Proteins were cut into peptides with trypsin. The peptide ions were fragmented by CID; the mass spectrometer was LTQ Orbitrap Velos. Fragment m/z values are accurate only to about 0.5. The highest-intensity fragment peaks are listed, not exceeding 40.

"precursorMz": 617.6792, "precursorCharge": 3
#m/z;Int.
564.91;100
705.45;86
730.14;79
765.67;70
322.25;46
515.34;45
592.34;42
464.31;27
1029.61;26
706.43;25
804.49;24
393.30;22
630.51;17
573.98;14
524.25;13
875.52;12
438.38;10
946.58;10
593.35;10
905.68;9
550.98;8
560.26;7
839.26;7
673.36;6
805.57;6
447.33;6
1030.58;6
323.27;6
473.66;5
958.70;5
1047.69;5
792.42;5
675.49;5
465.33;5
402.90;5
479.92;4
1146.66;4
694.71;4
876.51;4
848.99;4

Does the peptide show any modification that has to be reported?
Yes, as follows: an iTRAQ 8-plex tag on the N-terminus.

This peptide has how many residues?
It has 15 residues.

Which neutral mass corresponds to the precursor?
1850.016 Da. Working: subtract the proton mass 1.00728 from the m/z, then multiply by 3.

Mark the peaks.
322.25 = y2; 393.30 = y3; 438.38 = b6++; 447.33 = b2; 464.31 = y4; 465.33 = y4 M+1; 479.92 = y9-H2O++; 515.34 = b8-H2O++ or y10-H2O++; 524.25 = y10++ or b8++; 564.91 = b9-H2O++; 573.98 = b9++; 592.34 = y5; 593.35 = y5 M+1; 630.51 = b10++; 675.49 = b4; 705.45 = y6; 706.43 = y6 M+1; 730.14 = b12++; 765.67 = b13++; 804.49 = b5 or y7; 839.26 = b14++; 875.52 = b6; 876.51 = b6 M+1; 905.68 = y8; 946.58 = b7; 1029.61 = b8-H2O or y10-H2O; 1146.66 = b9

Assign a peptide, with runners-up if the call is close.
[iTRAQ8plex]-AALDEAATVLQAAFR
Chance of being right: 99%

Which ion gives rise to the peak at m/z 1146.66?
At m/z 1146.66 the ion is b9, which denotes the first 9 residues (AALDEAATV), charge 1+.

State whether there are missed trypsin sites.
There are none.

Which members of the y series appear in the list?
y2, y3, y4, y5, y6 and y8.

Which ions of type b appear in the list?
b2, b4, b6, b7, b9, b10, b12, b13 and b14.